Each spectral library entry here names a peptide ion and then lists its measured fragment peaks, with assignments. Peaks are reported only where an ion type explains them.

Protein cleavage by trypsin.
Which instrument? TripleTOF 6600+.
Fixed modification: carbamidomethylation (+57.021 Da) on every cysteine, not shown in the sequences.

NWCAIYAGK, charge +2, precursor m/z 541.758
129.102; 17 "y1-H2O"
136.075; 26 "immonium Y"
147.111; 17 "y1"
273.134; 35 "a2"
301.134; 13 "b2"
438.229; 18 "y4"
461.164; 17 "b3"
533.244; 8 "parent-NH3++"
622.357; 39 "y6"
782.390; 100 "y7"
968.453; 22 "y8"
Posterior probability: 0.98